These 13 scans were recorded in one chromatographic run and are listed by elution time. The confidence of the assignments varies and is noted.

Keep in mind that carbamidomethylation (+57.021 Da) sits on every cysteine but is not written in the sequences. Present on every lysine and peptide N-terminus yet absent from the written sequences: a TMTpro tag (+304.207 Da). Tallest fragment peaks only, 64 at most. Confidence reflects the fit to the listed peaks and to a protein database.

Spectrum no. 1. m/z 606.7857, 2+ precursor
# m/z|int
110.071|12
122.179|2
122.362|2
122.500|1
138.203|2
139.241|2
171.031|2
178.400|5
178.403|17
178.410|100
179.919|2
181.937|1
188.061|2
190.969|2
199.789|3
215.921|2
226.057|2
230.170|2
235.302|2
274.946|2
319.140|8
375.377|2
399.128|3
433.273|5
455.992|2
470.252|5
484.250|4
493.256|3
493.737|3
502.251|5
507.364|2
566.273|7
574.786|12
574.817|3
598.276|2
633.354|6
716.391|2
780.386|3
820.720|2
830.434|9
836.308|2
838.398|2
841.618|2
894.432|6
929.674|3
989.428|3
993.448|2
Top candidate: QAEM[Oxidation]NHY (confidence 0.45); alternatively another sequence or form (confidence 0.55)
Precursor neutral mass: 1211.557 Da
Peak identities: y2 = 319.140, b1 = 433.273, b3 = 633.354, b4 = 780.386, b5 = 894.432, b4-64 = 716.391, b5-64 = 830.434, prec-64^2 = 574.786, prec-17^2 = 598.276, H immonium = 110.071

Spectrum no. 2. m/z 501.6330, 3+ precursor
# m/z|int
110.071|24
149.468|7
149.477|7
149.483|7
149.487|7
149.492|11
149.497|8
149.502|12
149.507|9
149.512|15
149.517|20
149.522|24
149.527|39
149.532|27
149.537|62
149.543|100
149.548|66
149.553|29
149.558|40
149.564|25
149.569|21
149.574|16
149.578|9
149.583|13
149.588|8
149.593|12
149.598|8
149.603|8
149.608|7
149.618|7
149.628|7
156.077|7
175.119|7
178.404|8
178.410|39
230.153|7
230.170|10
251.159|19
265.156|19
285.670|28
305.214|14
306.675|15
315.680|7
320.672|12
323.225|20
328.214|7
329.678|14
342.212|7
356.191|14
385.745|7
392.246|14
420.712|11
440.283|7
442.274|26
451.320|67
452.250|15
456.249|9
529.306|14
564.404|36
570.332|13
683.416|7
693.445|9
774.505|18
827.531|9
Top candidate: SHE[Dehydrated]AEVLK (confidence 0.65); alternatively SHEAE[Dehydrated]VLK (confidence 0.25); alternatively another sequence or form (confidence 0.10)
Too few site-determining ions to place the modification firmly.
From protein: Stathmin (STMN1, P16949)
Precursor neutral mass: 1501.877 Da
Peak identities (best match): y1 = 451.320, y2 = 564.404, b1 = 392.246, b2 = 529.306, b2^2 = 265.156, b3^2 = 320.672, b4^2 = 356.191, b5^2 = 420.712, y4-18 = 774.505, H immonium = 110.071, intact tag = 305.214

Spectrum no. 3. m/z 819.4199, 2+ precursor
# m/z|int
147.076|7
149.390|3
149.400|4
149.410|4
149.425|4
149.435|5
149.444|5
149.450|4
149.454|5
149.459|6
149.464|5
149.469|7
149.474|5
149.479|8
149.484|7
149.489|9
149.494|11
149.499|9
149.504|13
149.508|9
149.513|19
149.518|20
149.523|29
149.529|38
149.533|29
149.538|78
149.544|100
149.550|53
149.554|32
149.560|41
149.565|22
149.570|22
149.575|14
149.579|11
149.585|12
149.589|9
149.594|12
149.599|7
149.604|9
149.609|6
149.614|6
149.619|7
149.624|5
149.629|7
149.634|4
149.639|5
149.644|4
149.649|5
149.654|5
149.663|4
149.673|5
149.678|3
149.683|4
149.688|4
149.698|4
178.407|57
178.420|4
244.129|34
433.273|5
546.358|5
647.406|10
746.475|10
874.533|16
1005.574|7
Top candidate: QLTVQMM[Oxidation]QNPQ (confidence 0.70); alternatively another sequence or form (confidence 0.30)
Precursor neutral mass: 1636.825 Da
Peak identities: y1 = 147.076, y2 = 244.129, b1 = 433.273, b2 = 546.358, b3 = 647.406, b4 = 746.475, b5 = 874.533, b6 = 1005.574

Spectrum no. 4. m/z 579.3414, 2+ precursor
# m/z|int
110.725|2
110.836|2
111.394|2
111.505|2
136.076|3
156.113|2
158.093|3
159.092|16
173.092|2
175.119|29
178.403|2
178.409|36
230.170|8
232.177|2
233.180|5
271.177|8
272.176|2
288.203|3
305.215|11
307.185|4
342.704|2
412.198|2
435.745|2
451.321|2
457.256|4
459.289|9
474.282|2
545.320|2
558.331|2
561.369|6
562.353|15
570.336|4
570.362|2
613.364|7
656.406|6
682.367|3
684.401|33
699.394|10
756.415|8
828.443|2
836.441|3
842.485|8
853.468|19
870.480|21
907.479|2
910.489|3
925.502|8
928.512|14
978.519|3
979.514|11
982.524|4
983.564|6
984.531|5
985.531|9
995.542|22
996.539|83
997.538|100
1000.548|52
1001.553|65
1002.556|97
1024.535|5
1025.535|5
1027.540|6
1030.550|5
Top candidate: PGPGAWLR (confidence 0.99)
Calculated mass: 1156.6678 Da
Backbone bonds with an ion: 6 of 7
From protein: GDH/6PGL endoplasmic bifunctional protein (H6PD, O95479)
Precursor neutral mass: 1156.668 Da
Peak identities: y1 = 175.119, y2 = 288.203, y3 = 474.282, y4 = 545.320, y6 = 699.394, y7 = 756.415, b2 = 459.289, b4 = 613.364, b5 = 684.401, b6 = 870.480, b7 = 983.564, y1-17 = 158.093, y2-17 = 271.177, y3-17 = 457.256, y6-17 = 682.367, a5 = 656.406, a6 = 842.485, prec-18^2 = 570.336, int(PGAW) = 412.198, W immonium = 159.092, intact tag = 305.215

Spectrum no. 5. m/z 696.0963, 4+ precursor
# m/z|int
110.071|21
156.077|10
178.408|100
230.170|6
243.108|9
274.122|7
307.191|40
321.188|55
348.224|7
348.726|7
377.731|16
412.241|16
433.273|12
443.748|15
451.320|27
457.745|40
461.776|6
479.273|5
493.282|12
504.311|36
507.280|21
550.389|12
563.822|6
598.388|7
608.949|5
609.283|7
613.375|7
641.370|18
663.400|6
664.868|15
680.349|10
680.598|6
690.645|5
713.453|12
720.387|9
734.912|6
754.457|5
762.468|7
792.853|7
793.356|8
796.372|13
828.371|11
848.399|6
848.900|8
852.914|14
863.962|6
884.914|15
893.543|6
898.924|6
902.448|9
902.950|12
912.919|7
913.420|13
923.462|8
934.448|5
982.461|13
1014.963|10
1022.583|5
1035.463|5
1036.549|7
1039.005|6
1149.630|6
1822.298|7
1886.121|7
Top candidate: QAHLCVLASNCDEPM[Oxidation]YVK with a sodium ion in place of a proton (+21.982 Da) (unlocalised) (confidence 0.90)
From protein: Small ribosomal subunit protein eS12 (RPS12, P25398)
Precursor neutral mass: 2780.356 Da
Peak identities: y1 = 451.320, y2 = 550.389, y3 = 713.453, y5^2 = 479.273, y10^2 = 792.853, y11^2 = 828.371, y12^2 = 884.914, y13^2 = 934.448, b1 = 433.273, b2 = 504.311, b3 = 641.370, b3^2 = 321.188, b4 = 754.457, b4^2 = 377.731, b5^2 = 457.745, b6^2 = 507.280, b7^2 = 563.822, b12^2 = 848.399, b13^2 = 912.919, y5-64 = 893.543, y6-64 = 1022.583, y11-64^2 = 796.372, y12-64^2 = 852.914, y13-64^2 = 902.448, a3 = 613.375, int(LC) = 274.122, H immonium = 110.071, y10^2 13C = 793.356, b12^2 13C = 848.900, y13-64^2 13C = 902.950, b13^2 13C = 913.420

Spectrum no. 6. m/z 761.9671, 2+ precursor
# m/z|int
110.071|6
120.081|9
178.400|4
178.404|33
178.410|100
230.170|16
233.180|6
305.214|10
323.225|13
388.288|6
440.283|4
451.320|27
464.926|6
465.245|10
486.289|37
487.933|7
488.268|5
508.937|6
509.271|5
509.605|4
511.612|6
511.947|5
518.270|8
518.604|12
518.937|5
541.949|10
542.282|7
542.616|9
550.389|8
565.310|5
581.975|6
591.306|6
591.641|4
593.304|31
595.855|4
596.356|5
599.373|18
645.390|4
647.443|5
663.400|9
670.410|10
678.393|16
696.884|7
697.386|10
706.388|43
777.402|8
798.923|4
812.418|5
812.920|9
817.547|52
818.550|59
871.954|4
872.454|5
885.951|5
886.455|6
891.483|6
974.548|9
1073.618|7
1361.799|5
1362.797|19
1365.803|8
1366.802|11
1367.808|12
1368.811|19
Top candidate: CQIPGLVK (confidence 0.95)
Calculated mass: 1521.9198 Da
Backbone bonds with an ion: 5 of 7
From protein: Clustered mitochondria protein homolog (CLUH, O75153)
Precursor neutral mass: 1521.920 Da
Peak identities: y1 = 451.320, y2 = 550.389, y5 = 817.547, b1 = 465.245, b2 = 593.304, b3 = 706.388, a2 = 565.310, a3 = 678.393, intact tag = 305.214

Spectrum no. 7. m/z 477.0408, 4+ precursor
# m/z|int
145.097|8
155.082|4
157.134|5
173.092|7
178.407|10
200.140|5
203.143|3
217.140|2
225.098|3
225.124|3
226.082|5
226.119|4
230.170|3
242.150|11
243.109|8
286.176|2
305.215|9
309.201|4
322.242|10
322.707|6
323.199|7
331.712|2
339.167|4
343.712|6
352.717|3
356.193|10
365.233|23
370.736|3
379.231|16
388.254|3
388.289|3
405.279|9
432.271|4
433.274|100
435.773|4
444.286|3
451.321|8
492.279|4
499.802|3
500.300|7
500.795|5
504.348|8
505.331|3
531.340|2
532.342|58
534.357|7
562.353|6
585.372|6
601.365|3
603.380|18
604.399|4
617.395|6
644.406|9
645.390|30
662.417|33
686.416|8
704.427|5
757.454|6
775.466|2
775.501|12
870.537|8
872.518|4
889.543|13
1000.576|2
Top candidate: QVATALQNLQT[Dehydrated]K (confidence 0.90)
Calculated mass: 1904.1340 Da
Backbone bonds with an ion: 10 of 11
From protein: Vinculin (VCL, P18206)
Precursor neutral mass: 1904.134 Da
Peak identities: y1 = 451.321, y2 = 534.357, y3 = 662.417, y3^2 = 331.712, y4 = 775.501, y4^2 = 388.254, y5 = 889.543, y8^2 = 601.365, b1 = 433.274, b2 = 532.342, b3 = 603.380, b4 = 704.427, b5 = 775.466, y3-18 = 644.406, y3-17 = 645.390, y3-18^2 = 322.707, y3-17^2 = 323.199, y5-17 = 872.518, y6-17 = 1000.576, y6-18^2 = 500.300, y6-17^2 = 500.795, b3-18 = 585.372, b4-18 = 686.416, b5-18 = 757.454, b6-18 = 870.537, a1 = 405.279, a2 = 504.348, int(AT-28) = 145.097, int(AT-18) = 155.082, int(AT) = 173.092, int(LQ) = 242.150, int(QN) = 243.109, int(TAL) = 286.176, int(LQN) = 356.193, intact tag = 305.215

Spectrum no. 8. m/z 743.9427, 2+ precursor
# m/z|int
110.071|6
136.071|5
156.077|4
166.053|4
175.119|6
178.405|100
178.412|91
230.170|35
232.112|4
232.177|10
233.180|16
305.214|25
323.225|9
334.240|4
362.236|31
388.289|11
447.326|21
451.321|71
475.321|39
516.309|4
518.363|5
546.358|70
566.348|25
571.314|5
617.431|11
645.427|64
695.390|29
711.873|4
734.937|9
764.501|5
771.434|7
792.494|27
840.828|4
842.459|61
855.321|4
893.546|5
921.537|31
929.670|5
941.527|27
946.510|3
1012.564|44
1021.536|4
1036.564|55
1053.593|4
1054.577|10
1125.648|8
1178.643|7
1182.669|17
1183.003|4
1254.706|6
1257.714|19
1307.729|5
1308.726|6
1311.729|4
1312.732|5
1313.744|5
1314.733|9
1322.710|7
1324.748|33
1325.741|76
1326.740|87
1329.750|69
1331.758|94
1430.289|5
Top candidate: GIAVFEDK (confidence 0.99)
Calculated mass: 1485.8688 Da
Backbone bonds with an ion: 7 of 7
From protein: Low-density lipoprotein receptor-related protein 8 (LRP8, Q14114)
Precursor neutral mass: 1485.871 Da
Peak identities: y1 = 451.321, y2 = 566.348, y3 = 695.390, y4 = 842.459, y5 = 941.527, y6 = 1012.564, y7 = 1125.648, b1 = 362.236, b2 = 475.321, b3 = 546.358, b4 = 645.427, b5 = 792.494, b6 = 921.537, b7 = 1036.564, a1 = 334.240, a2 = 447.326, a3 = 518.363, a4 = 617.431, a5 = 764.501, a6 = 893.546, prec-18^2 = 734.937, intact tag = 305.214

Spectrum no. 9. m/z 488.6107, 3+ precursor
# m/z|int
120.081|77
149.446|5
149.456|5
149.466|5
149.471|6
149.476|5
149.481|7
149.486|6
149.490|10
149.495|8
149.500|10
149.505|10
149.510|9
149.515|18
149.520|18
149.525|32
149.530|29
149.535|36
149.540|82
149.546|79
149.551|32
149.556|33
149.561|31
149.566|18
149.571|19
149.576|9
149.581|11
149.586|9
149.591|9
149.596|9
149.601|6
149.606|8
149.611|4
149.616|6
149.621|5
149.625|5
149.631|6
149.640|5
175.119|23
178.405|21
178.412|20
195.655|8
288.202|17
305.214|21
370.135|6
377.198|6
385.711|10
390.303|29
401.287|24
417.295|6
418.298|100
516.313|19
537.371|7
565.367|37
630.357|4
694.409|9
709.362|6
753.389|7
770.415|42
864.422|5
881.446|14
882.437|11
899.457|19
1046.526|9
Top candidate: IFEGT[Dehydrated]NDILR (confidence 0.85); alternatively another sequence or form (confidence 0.15)
Calculated mass: 1462.8105 Da
Backbone bonds with an ion: 8 of 9
From protein: Very long-chain specific acyl-CoA dehydrogenase, mitochondrial (ACADVL, P49748)
Precursor neutral mass: 1462.810 Da
Peak identities: y1 = 175.119, y2 = 288.202, y3 = 401.287, y4 = 516.313, y5 = 630.357, y7 = 770.415, y7^2 = 385.711, y8 = 899.457, y9 = 1046.526, b1 = 418.298, b2 = 565.367, b3 = 694.409, y7-17 = 753.389, y7-17^2 = 377.198, y8-18 = 881.446, y8-17 = 882.437, a1 = 390.303, a2 = 537.371, int(GT[Dehydrated]ND) = 370.135, F immonium = 120.081, intact tag = 305.214

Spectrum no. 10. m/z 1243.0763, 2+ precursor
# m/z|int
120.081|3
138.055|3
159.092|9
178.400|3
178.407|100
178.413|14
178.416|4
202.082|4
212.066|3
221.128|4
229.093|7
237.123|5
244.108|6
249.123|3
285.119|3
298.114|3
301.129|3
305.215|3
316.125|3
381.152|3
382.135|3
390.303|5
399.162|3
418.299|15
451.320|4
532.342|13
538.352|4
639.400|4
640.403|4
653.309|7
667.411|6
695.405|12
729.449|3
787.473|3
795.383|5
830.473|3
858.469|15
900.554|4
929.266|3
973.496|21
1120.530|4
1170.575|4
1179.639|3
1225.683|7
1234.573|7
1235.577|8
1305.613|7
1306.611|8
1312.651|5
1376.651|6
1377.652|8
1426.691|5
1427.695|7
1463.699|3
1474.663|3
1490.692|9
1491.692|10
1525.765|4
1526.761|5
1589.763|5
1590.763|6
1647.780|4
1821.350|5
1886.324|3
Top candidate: INYYDM[Oxidation]NAANVGWNNSTFA (confidence 0.99)
Calculated mass: 2484.1341 Da
Backbone bonds with an ion: 12 of 18
From protein: Macrophage migration inhibitory factor (MIF, P14174)
Precursor neutral mass: 2484.138 Da
Peak identities: y2 = 237.123, b1 = 418.299, b2 = 532.342, b3 = 695.405, b4 = 858.469, b5 = 973.496, b6 = 1120.530, b7 = 1234.573, b8 = 1305.613, b9 = 1376.651, b10 = 1490.692, b11 = 1589.763, b7-64 = 1170.575, b9-64 = 1312.651, b10-64 = 1426.691, b11-64 = 1525.765, a1 = 390.303, a3 = 667.411, a4 = 830.473, int(NNS-18) = 298.114, int(NNS) = 316.125, F immonium = 120.081, W immonium = 159.092, intact tag = 305.215, b7 13C = 1235.577, b8 13C = 1306.611, b9 13C = 1377.652, b10-64 13C = 1427.695, b10 13C = 1491.692, b11-64 13C = 1526.761, b11 13C = 1590.763

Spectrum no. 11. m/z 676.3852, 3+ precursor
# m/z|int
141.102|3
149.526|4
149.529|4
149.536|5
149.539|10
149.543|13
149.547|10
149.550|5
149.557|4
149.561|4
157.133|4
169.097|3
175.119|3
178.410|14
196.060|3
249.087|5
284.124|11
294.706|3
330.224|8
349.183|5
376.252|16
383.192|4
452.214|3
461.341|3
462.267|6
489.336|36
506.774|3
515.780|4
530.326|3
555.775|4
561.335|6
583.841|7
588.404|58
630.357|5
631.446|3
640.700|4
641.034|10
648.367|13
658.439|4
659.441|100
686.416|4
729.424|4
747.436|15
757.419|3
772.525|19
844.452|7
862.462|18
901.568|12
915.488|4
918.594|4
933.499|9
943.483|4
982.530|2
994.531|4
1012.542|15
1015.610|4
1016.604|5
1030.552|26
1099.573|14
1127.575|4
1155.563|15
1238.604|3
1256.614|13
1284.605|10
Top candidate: unknown
Precursor neutral mass: 2026.134 Da

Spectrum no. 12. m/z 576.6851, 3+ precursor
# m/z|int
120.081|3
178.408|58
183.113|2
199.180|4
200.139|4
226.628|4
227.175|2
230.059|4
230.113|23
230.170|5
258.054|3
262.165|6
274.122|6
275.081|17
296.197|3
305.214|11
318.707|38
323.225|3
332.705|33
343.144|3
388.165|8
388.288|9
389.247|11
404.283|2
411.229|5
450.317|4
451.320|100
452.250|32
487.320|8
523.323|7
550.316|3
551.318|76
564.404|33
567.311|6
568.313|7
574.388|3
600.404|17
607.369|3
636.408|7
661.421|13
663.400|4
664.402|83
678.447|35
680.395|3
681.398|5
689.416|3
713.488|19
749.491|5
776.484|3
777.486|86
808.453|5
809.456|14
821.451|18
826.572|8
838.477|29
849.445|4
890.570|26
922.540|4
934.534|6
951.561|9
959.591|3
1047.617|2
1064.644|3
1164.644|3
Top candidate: M[Oxidation]VILLCNLK (confidence 0.99)
Calculated mass: 1727.0335 Da
Backbone bonds with an ion: 8 of 8
From protein: Aminoacyl tRNA synthase complex-interacting multifunctional protein 1 (AIMP1, Q12904)
Precursor neutral mass: 1727.033 Da
Peak identities: y1 = 451.320, y2 = 564.404, y3 = 678.447, y4 = 838.477, y5 = 951.561, y6 = 1064.644, b1 = 452.250, b2 = 551.318, b3 = 664.402, b4 = 777.486, b5 = 890.570, b7 = 1164.644, y3-17 = 661.421, y4-17 = 821.451, y4-17^2 = 411.229, y5-17 = 934.534, y6-17 = 1047.617, b2-64 = 487.320, b3-64 = 600.404, b4-64 = 713.488, b5-64 = 826.572, a2 = 523.323, a3 = 636.408, a4 = 749.491, int(IL-28) = 199.180, int(IL) = 227.175, int(LC) = 274.122, int(CN) = 275.081, int(LCN) = 388.165, intact tag = 305.214

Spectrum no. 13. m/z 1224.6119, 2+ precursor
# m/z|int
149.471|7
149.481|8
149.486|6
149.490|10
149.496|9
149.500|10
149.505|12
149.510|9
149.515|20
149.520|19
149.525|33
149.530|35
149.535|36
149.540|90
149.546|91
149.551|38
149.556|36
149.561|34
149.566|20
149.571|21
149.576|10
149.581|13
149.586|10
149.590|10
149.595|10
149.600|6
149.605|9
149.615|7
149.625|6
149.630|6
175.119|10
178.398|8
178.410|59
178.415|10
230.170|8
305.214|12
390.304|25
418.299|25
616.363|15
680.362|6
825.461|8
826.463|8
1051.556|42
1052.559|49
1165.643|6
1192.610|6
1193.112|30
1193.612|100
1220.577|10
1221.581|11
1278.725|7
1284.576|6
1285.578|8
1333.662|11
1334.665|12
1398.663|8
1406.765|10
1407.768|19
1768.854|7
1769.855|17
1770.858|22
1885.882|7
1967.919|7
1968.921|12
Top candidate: IM[Oxidation]DSCDELIPEYLNFIR (confidence 0.75); alternatively another sequence or form (confidence 0.25)
Precursor neutral mass: 2447.209 Da
Peak identities: y1 = 175.119, y6 = 825.461, y8 = 1051.556, y11 = 1406.765, y14 = 1768.854, b1 = 418.299, b3 = 680.362, b8 = 1284.576, b3-64 = 616.363, b8-64 = 1220.577, b9-64 = 1333.662, a1 = 390.304, prec-64^2 = 1192.610, intact tag = 305.214, y6 13C = 826.463, y8 13C = 1052.559, b8-64 13C = 1221.581, b8 13C = 1285.578, b9-64 13C = 1334.665

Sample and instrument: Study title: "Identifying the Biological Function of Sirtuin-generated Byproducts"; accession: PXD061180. The sample is from Homo sapiens. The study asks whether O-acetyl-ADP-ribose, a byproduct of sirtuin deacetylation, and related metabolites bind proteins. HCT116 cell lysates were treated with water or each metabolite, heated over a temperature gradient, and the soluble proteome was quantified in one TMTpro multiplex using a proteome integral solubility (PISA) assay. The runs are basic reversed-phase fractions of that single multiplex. Conditions of this sample: strain: HCT116; material: cell lysate; extract: soluble fraction after 48-58 °C heat gradient; multiplexed treatments: water control, O-acetyl-ADP-ribose, ADP-ribose, nicotinamide, NAD, AMP (1 mM each). Enzymatic digestion was performed using trypsin. These are HCD spectra acquired on Orbitrap Fusion Lumos.